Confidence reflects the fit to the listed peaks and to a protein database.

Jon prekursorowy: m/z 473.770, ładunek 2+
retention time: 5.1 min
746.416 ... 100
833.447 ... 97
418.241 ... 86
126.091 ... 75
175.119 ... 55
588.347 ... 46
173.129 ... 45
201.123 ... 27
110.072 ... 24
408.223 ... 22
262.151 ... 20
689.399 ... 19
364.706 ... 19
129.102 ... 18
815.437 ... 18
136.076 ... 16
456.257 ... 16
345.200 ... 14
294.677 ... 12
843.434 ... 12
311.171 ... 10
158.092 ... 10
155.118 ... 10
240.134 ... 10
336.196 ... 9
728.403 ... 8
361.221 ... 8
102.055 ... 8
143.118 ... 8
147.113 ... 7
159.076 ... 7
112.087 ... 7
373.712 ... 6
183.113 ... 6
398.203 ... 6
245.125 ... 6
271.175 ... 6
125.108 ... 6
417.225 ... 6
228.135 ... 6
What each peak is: 112.087 immonium R-NH3; 126.091 immonium K(ac)-NH3; 143.118 immonium K(ac); 158.092 y(1)-NH3; 159.076 internal GT; 173.129 a(2); 175.119 y(1); 183.113 b(2)-H2O; 201.123 b(2); 228.135 internal K(+42.01)G; 240.134 b(3)-H2O; 245.125 y(2)-NH3; 262.151 y(2); 294.677 y(5)++; 336.196 y(6)-H2O++; 345.200 y(6)++; 361.221 y(3); 364.706 y(7)-H2O++; 373.712 y(7)++; 408.223 y(8)-H2O++; 417.225 y(8)++; 418.241 y(4); 588.347 y(5); 689.399 y(6); 728.403 y(7)-H2O; 746.416 y(7); 815.437 y(8)-H2O; 833.447 y(8)
Peptide: LSGTK(+42.01)GVSR
Match probability: 0.99
Modified residues: acetylation on K5
Chemical formula: C39H71N13O14
Calculated mass: 945.5243 Da
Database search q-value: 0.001
Protein match: AsnC-family transcriptional regulator (SCO4493, Q9KYP0)
Observed mass: 945.525 Da

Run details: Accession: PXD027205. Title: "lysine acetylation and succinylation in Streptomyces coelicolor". The biological material was derived from Streptomyces coelicolor. The study maps lysine acetylation and succinylation in Streptomyces coelicolor and tests how deleting the sirtuin-type deacylases CobB1 and CobB2 changes them. Wild type was profiled for the acetylome, and wild type, ∆SccobB1 and ∆SccobB2 were quantified in three biological replicates after antibody enrichment of acetylated or succinylated peptides. Enzyme used for proteolysis: trypsin. Instrument used: Q Exactive HF-X. Fragmentation used: HCD.